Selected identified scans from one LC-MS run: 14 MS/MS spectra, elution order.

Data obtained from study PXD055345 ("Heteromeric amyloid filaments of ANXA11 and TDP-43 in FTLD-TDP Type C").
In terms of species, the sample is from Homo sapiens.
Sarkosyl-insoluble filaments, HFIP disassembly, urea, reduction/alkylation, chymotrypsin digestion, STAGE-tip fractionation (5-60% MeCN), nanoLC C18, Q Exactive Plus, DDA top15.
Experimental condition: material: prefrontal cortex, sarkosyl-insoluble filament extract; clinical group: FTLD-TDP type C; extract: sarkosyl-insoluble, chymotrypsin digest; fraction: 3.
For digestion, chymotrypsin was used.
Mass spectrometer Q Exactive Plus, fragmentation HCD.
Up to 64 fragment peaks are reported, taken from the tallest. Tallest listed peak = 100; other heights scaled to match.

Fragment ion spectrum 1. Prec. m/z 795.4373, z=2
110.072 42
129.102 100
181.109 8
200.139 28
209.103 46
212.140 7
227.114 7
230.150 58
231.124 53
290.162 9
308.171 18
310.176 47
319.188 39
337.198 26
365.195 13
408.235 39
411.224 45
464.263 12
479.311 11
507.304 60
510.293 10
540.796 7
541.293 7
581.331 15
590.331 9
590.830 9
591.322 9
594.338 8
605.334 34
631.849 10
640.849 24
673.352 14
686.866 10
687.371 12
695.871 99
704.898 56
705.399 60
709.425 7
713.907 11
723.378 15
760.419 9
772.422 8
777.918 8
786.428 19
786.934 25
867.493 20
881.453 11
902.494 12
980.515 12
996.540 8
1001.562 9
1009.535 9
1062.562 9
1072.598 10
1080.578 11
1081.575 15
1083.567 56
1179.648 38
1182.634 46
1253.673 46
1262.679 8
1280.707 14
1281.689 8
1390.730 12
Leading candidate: AKHAVSEGTKAVTKY
P(correct): 0.99
Bonds covered: 12 of 14
Order not fixed by the main ion series: A1-K2, G8-T9
Labelled peaks: 695.871 [y13++], 705.399 [b14++ M+1], 507.304 [b5], 230.150 [TK internal], 704.898 [b14++], 1083.567 [y10], 310.176 [y2], 1253.673 [y12], 1182.634 [y11], 209.103 [HA internal], 411.224 [y3], 110.072 [imm(H)], 319.188 [b3-H2O], 408.235 [b4], 1179.648 [b12], 200.139 [b2], 337.198 [b3], 786.934 [p-H2O++ M+1], 640.849 [b13++], 867.493 [y8], 786.428 [p-H2O++], 308.171 [HAV internal], 723.378 [b7], 581.331 [y5], 1280.707 [b13], 1390.730 [y13], 687.371 [y13-H2O++ M+1], 479.311 [a5], 881.453 [b9], 1080.578 [b11], 510.293 [y4], 686.866 [y13-H2O++], 631.849 [b13-H2O++], 1009.535 [b10], 590.830 [b12++ M+1], 1062.562 [b11-H2O], 590.331 [b12++], 1262.679 [b13-H2O], 594.338 [b6], 181.109 [HA-CO internal], 996.540 [y9], 212.140 [TK-H2O internal], 709.425 [y6], 541.293 [b11++ M+1], 540.796 [b11++]

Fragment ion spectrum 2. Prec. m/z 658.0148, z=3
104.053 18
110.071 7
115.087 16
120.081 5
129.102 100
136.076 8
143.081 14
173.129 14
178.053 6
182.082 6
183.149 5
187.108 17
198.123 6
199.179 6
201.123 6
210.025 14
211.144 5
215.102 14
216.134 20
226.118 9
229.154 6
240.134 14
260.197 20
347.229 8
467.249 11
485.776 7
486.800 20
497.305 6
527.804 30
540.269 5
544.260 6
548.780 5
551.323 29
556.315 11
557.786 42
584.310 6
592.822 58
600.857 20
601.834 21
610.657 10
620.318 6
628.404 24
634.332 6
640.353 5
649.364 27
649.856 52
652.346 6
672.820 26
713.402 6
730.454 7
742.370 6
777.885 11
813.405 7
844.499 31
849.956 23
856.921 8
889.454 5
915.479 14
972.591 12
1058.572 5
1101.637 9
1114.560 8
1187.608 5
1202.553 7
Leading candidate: AAMGNTQRKEAADPLASKL
P(correct): 0.90
Bonds covered: 7 of 18
Order not fixed by the main ion series: G4-D13, P14-L15, K18-L19
Labelled peaks: 672.820 [b13++], 628.404 [y6], 849.956 [y16++], 260.197 [y2], 104.053 [imm(M)], 115.087 [a2], 143.081 [b2], 915.479 [y17++], 777.885 [b15++], 610.657 [y17+++], 347.229 [y3], 856.921 [b17++], 813.405 [b16++], 634.332 [y18+++], 201.123 [y4-NH3++], 497.305 [PLASK internal]

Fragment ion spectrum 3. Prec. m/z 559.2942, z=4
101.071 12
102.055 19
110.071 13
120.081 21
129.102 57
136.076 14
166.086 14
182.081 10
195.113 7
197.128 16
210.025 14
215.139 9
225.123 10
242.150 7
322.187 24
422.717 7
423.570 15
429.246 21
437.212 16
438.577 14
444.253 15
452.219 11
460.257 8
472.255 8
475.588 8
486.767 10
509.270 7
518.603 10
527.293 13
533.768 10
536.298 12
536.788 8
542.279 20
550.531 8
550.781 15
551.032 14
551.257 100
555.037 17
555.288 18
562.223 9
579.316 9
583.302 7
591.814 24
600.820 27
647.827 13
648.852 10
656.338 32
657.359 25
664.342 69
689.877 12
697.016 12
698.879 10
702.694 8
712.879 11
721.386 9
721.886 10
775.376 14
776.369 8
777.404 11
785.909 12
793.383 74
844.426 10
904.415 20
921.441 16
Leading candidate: KNTRTNEKVELQELNDRF
P(correct): 0.99
Bonds covered: 12 of 17
Order not fixed by the main ion series: N2-E7
Labelled peaks: 551.257 [y4], 793.383 [y6], 664.342 [y5], 600.820 [b10++], 657.359 [b11++], 591.814 [b10-H2O++], 322.187 [y2], 120.081 [imm(F)], 904.415 [y7-NH3], 102.055 [imm(E)], 555.288 [p-NH3++++ M+1], 555.037 [p-NH3++++], 921.441 [y7], 437.212 [y3], 775.376 [y6-H2O], 166.086 [y1], 438.577 [b11+++], 527.293 [b9-H2O++], 785.909 [b13++], 536.298 [b9++], 101.071 [imm(Q)], 777.404 [b13-NH3++], 712.879 [b12-NH3++], 452.219 [y7-H2O++], 844.426 [b7], 721.886 [b12++ M+1], 486.767 [b8++], 648.852 [b11-NH3++], 721.386 [b12++], 702.694 [y17+++], 242.150 [LQ internal], 422.717 [b7++]

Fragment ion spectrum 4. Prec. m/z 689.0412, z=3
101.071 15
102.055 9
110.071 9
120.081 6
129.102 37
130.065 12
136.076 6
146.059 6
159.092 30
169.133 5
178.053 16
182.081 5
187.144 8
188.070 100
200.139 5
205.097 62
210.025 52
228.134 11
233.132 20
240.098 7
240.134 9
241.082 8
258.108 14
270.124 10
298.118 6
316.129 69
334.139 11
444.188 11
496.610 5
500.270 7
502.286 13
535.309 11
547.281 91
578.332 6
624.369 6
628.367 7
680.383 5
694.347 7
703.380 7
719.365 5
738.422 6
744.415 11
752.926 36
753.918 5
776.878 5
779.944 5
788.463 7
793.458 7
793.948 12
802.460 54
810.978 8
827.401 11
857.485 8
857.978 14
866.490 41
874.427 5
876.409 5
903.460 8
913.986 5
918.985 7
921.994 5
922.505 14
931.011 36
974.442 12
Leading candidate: KELEKHKIQLEQVQEW
P(correct): 0.90
Bonds covered: 6 of 15
Order not fixed by the main ion series: K1-E4, H6-Q12
Labelled peaks: 316.129 [y2-H2O], 205.097 [y1], 802.460 [b13++], 866.490 [b14++], 752.926 [b12++], 931.011 [b15++], 159.092 [imm(W)], 101.071 [imm(Q)], 857.978 [b14-NH3++], 922.505 [b15-NH3++], 258.108 [EQ internal], 793.948 [b13-NH3++], 334.139 [y2], 744.415 [b12-NH3++], 444.188 [y3-H2O], 228.134 [QV internal], 110.071 [imm(H)], 102.055 [imm(E)], 240.134 [b2-H2O], 857.485 [b14-H2O++], 500.270 [b4], 793.458 [b13-H2O++], 628.367 [b5], 240.098 [EQ-H2O internal], 680.383 [b11-NH3++], 200.139 [QV-CO internal]

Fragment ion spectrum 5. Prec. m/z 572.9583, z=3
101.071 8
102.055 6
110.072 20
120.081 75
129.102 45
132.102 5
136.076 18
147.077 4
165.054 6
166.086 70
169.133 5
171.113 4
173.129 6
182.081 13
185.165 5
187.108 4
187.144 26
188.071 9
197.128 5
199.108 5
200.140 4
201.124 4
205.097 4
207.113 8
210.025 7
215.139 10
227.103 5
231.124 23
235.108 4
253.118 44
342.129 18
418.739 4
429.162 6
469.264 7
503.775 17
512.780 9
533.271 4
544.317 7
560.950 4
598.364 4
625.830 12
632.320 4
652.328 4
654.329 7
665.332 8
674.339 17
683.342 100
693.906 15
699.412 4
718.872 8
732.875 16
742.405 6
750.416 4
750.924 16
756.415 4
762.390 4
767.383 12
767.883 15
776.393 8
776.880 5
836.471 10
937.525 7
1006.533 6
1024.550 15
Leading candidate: TGLRAVTHTSPEDVSF
P(correct): 0.99
Bonds covered: 9 of 15
Order not fixed by the main ion series: T1-V6, P11-E12
Labelled peaks: 683.342 [b13++], 120.081 [imm(F)], 166.086 [y1], 253.118 [y2], 110.072 [imm(H)], 342.129 [PED internal], 674.339 [b13-H2O++], 503.775 [b10-H2O++], 732.875 [b14++], 1024.550 [b10], 767.883 [b15-NH3++], 625.830 [b12++], 767.383 [b15-H2O++], 836.471 [b8], 512.780 [b10++], 776.393 [b15++], 469.264 [b9++], 937.525 [b9], 1006.533 [b10-H2O], 173.129 [VT-CO internal], 429.162 [SPED internal], 102.055 [imm(E)], 227.103 [PE internal], 199.108 [PE-CO internal], 201.124 [VT internal], 235.108 [y2-H2O], 699.412 [b7], 171.113 [GL internal], 187.108 [VS internal], 598.364 [b6], 418.739 [b8++]

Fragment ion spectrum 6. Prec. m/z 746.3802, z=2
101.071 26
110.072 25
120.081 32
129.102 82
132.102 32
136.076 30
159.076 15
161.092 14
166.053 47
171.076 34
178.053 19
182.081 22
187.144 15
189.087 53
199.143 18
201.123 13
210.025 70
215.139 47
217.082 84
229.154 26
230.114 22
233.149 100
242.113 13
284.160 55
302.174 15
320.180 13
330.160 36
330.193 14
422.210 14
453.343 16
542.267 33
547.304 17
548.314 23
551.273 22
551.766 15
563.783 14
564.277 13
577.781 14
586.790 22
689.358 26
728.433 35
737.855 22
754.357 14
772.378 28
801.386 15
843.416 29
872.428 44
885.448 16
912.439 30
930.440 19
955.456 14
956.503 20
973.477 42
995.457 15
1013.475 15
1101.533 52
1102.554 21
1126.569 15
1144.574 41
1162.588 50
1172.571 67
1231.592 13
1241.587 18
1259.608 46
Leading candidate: TDLPSRMATQASTL
P(correct): 0.99
Bonds covered: 9 of 13
Order not fixed by the main ion series: T1-D2, P4-M7
Labelled peaks: 233.149 [y2], 217.082 [b2], 1172.571 [b11], 189.087 [a2], 1101.533 [b10], 1162.588 [y11], 215.139 [y2-H2O], 1259.608 [b12], 872.428 [b8], 973.477 [b9], 1144.574 [y11-H2O], 542.267 [b10-H2O++], 132.102 [y1], 101.071 [imm(Q)], 586.790 [b11++], 551.273 [b10++], 230.114 [TQ internal], 1241.587 [b12-H2O], 801.386 [b7], 302.174 [a3], 159.076 [AS internal], 577.781 [b11-H2O++], 320.180 [y3]

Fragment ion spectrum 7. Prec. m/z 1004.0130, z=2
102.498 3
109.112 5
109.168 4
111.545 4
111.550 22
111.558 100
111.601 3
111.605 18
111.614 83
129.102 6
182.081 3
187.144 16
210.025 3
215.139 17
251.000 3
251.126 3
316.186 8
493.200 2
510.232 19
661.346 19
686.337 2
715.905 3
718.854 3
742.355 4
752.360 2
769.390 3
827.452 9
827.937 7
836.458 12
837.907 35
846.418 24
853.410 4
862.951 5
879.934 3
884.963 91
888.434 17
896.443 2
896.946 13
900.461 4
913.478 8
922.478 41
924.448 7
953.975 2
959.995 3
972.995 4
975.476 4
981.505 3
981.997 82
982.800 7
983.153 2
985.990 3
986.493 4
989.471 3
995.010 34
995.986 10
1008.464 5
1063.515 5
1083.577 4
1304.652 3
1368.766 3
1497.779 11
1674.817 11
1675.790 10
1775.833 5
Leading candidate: TITPGSEQIRATIERDGY
P(correct): 0.99
Bonds covered: 12 of 17
Order not fixed by the main ion series: T1-I2, P4-G5, S6-E7, Q8-R10
Labelled peaks: 884.963 [b16++], 837.907 [y15-NH3++], 995.010 [p-H2O++], 846.418 [y15++], 510.232 [y4], 661.346 [y11++], 215.139 [b2], 888.434 [y16-NH3++], 187.144 [a2], 896.946 [y16++], 1674.817 [y15-NH3], 1497.779 [b14], 827.452 [b15++], 913.478 [b17++], 316.186 [b3], 924.448 [y8], 1775.833 [y16-NH3], 1063.515 [y9-NH3], 1083.577 [b10], 853.410 [y7], 1304.652 [y11-NH3], 1368.766 [b13], 769.390 [y13++], 182.081 [y1], 493.200 [y4-NH3], 752.360 [y6], 686.337 [b7]

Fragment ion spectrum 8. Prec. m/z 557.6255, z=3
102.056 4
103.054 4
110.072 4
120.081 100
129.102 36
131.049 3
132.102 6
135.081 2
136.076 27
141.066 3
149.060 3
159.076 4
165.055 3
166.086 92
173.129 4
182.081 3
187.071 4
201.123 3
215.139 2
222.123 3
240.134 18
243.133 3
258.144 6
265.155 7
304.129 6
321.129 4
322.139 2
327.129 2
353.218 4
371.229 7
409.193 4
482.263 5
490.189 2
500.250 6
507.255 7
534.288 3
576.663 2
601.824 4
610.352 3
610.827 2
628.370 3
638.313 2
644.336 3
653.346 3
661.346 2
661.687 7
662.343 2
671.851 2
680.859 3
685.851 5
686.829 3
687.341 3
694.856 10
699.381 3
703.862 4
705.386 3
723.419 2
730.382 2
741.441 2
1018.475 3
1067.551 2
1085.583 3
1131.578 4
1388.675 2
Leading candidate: EKLEKIGEGTYGTVF
P(correct): 0.99
Bonds covered: 8 of 14
Order not fixed by the main ion series: E1-K2, E4-K5, I6-G9, Y11-G12
Labelled peaks: 120.081 [imm(F)], 166.086 [y1], 136.076 [imm(Y)], 240.134 [b2-H2O], 694.856 [b13-H2O++], 371.229 [b3], 265.155 [y2], 304.129 [GTY-H2O internal], 258.144 [b2], 482.263 [b4-H2O], 173.129 [TV-CO internal], 703.862 [b13++], 353.218 [b3-H2O], 187.071 [GE internal], 159.076 [GT internal], 102.056 [a1], 243.133 [LE internal], 653.346 [b12++], 644.336 [b12-H2O++], 1085.583 [b10], 628.370 [b5], 141.066 [GT-H2O internal], 610.352 [b5-H2O], 201.123 [TV internal], 687.341 [y6], 534.288 [b10-H2O++], 215.139 [LE-CO internal], 322.139 [GTY internal]

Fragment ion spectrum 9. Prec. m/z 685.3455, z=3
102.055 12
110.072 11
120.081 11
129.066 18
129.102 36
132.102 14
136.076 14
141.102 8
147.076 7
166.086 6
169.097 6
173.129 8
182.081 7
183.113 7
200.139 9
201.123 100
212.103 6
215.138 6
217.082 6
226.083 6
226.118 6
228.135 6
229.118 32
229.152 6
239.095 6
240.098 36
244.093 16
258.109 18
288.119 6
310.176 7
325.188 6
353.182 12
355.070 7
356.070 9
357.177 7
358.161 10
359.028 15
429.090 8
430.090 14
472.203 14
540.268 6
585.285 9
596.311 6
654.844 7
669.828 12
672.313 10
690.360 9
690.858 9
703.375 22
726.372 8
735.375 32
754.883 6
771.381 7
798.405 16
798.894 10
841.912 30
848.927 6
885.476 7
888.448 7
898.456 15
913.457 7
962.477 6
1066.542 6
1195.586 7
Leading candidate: DLENLPASKDSIVHQAGM(+15.99)L
P(correct): 0.90
Bonds covered: 8 of 18
Order not fixed by the main ion series: D1-L2, P6-I12, H14-G17
Labelled peaks: 201.123 [a2], 735.375 [y14++], 229.118 [b2], 703.375 [y14-CH4SO++], 472.203 [b4], 132.102 [y1], 102.055 [imm(E)], 110.072 [imm(H)], 358.161 [b3], 672.313 [y6], 585.285 [b5], 726.372 [y14-H2O++], 888.448 [b17++], 913.457 [y17++], 357.177 [LEN internal], 771.381 [y7], 215.138 [y2-CH4SO], 325.188 [NLP internal]

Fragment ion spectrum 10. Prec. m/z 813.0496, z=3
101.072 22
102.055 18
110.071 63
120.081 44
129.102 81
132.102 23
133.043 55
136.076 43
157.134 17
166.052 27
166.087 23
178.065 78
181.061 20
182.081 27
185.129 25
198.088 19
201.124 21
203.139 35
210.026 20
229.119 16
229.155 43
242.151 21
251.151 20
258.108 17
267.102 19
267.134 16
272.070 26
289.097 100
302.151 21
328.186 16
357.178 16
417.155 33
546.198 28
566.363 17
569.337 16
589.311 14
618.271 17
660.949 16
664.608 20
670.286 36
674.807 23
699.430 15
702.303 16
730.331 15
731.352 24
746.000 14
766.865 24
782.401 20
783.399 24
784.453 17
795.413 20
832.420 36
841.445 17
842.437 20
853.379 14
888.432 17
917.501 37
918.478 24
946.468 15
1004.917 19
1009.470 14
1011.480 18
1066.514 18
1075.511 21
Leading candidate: C(+57.02)QQEVEPMC(+57.02)KESDHIHIIAL
P(correct): 0.90
Bonds covered: 8 of 19
Order not fixed by the main ion series: C1-Q2, V5-E6, P7-I15
Labelled peaks: 289.097 [b2], 110.071 [imm(H)], 133.043 [a1], 832.420 [y14++], 203.139 [y2], 417.155 [b3], 546.198 [b4], 272.070 [b2-NH3], 185.129 [y2-H2O], 132.102 [y1], 101.072 [imm(Q)], 1004.917 [b16++], 1066.514 [y18-NH3++], 102.055 [imm(E)], 566.363 [y5], 888.432 [y15-NH3++], 357.178 [QEV internal], 946.468 [y16++]

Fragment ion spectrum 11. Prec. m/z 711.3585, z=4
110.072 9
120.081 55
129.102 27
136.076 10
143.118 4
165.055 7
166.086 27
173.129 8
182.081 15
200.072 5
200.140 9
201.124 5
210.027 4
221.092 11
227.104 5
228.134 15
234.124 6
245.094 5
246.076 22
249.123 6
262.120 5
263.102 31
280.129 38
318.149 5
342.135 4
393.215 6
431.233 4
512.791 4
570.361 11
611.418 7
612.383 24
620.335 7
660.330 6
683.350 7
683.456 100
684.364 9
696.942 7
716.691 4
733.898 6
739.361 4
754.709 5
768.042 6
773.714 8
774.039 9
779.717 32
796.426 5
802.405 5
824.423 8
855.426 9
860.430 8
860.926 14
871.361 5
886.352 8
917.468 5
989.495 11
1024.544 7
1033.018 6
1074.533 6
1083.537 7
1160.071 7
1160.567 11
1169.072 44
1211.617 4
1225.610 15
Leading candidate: AKKIEPELDGSAQVTSHDASTNGLINF
P(correct): 0.98
Bonds covered: 13 of 26
Order not fixed by the main ion series: A1-K2, K3-E5, P6-D9, G10-A12, T15-A19, N22-G23
Labelled peaks: 120.081 [imm(F)], 1169.072 [b23++], 280.129 [y2], 779.717 [b23+++], 263.102 [y2-NH3], 166.086 [y1], 228.134 [QV internal], 1225.610 [b24++], 570.361 [b5], 1160.567 [b23-NH3++], 989.495 [b19++], 200.140 [b2], 684.364 [b13++], 110.072 [imm(H)], 173.129 [VT-CO internal], 620.335 [b12++], 1160.071 [b23-H2O++], 1083.537 [b21++], 1033.018 [b20++], 1074.533 [b21-H2O++], 393.215 [y3], 660.330 [y6-NH3], 733.898 [b14++], 262.120 [y2-H2O], 201.124 [VT internal], 227.104 [EP internal], 512.791 [b9++]

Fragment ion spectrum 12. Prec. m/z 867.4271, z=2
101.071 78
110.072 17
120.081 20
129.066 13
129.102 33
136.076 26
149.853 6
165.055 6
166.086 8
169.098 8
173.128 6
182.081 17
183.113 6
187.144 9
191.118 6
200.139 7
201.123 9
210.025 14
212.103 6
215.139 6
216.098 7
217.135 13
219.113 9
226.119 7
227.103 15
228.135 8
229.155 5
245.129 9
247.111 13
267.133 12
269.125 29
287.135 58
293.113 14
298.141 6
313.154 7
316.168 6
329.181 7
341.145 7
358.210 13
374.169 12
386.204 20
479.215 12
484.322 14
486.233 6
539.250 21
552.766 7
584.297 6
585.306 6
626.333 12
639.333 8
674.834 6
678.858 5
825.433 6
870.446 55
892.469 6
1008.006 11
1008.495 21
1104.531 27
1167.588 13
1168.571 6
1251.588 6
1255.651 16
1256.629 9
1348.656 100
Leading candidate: ASQVPFPSRLGDPAEY
P(correct): 0.90
Bonds covered: 6 of 15
Order not fixed by the main ion series: A1-Q3, P7-D12, P13-E15
Labelled peaks: 1348.656 [y12], 101.071 [imm(Q)], 287.135 [b3], 269.125 [b3-H2O], 1104.531 [y10], 136.076 [imm(Y)], 120.081 [imm(F)], 386.204 [b4], 182.081 [y1], 1255.651 [b12], 293.113 [y2-H2O], 358.210 [a4], 479.215 [y4], 552.766 [y10++], 341.145 [GDPA internal], 674.834 [y12++], 298.141 [PAE internal], 1251.588 [y11]

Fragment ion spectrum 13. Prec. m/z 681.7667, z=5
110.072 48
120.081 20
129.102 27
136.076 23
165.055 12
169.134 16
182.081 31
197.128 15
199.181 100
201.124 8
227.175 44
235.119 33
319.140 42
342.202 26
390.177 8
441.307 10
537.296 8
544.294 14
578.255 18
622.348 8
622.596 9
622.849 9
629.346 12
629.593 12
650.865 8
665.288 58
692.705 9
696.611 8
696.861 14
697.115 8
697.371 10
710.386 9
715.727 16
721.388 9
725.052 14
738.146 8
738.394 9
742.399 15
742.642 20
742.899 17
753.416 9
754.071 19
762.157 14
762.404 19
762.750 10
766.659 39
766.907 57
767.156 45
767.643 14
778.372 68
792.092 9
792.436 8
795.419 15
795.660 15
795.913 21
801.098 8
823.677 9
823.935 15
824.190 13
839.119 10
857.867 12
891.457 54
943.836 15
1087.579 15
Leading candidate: ILDPHTAVAKVVADRVQDKTC(+57.02)PVIISSTAHY
P(correct): 0.90
Bonds covered: 11 of 30
Order not fixed by the main ion series: P4-H5, T6-C21, P22-V23, S27-T28
Labelled peaks: 199.181 [a2], 778.372 [y7], 665.288 [y6], 891.457 [y8], 110.072 [imm(H)], 227.175 [b2], 319.140 [y2], 235.119 [PH internal], 182.081 [y1], 342.202 [b3], 136.076 [imm(Y)], 578.255 [y5], 169.134 [PV-CO internal], 197.128 [PV internal], 1087.579 [y10], 943.836 [y26+++], 544.294 [y10++], 390.177 [y3], 201.124 [IS internal]

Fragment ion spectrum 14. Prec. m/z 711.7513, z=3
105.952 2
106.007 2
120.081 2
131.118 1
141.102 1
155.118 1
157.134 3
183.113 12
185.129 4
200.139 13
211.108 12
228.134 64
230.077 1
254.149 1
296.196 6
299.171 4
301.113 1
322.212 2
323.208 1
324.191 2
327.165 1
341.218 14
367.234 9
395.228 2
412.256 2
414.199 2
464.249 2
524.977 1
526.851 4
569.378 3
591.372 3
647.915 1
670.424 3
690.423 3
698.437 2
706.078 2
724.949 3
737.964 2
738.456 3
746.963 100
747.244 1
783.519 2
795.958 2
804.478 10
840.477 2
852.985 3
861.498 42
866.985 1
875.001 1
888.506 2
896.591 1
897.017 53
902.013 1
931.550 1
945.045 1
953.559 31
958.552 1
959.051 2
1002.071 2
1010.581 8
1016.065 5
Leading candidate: LNLANDPTIERIITPRLAL
P(correct): 0.99
Bonds covered: 13 of 18
Order not fixed by the main ion series: P15-L19
Labelled peaks: 746.963 [y13++], 228.134 [b2], 897.017 [y16++], 861.498 [y15++], 953.559 [y17++], 341.218 [b3], 200.139 [a2], 211.108 [b2-NH3], 804.478 [y14++], 1010.581 [y18++], 299.171 [NLA internal], 526.851 [y9++], 185.129 [y2-H2O], 738.456 [y13-NH3++], 591.372 [y10++], 852.985 [y15-NH3++], 670.424 [y6], 569.378 [y5], 888.506 [y16-NH3++], 698.437 [y12++], 395.228 [b4-NH3], 1002.071 [y18-NH3++], 412.256 [b4], 737.964 [y13-H2O++], 324.191 [b3-NH3], 795.958 [y14-NH3++], 414.199 [LAND internal], 706.078 [p-NH3+++], 896.591 [y8], 945.045 [y17-NH3++], 323.208 [b3-H2O], 647.915 [y11++], 301.113 [AND internal], 230.077 [ND internal]